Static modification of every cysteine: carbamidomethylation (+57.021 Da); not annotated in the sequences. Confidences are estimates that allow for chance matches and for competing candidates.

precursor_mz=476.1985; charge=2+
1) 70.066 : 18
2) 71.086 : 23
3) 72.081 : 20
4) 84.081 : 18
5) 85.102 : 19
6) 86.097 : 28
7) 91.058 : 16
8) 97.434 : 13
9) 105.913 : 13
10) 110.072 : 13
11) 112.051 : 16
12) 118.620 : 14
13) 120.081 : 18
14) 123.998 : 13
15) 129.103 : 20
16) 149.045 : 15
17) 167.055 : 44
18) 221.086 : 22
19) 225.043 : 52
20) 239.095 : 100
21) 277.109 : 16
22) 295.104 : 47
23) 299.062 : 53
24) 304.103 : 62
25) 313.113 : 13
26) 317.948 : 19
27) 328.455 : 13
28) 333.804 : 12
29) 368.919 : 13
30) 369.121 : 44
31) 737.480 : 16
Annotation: K-NH3 immonium = 84.081
Top hit: KCEDEDR
Assignment confidence: 0.60
Also possible: -
Observed mass: 950.382 Da

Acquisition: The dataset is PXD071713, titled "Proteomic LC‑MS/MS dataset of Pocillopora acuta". Sample origin: Pocillopora acuta. Conditions of this sample: material: whole larvae (pool of 10); time: stage 4 settler. Digested with trypsin. Instrument: Q Exactive HF (fragmentation by HCD).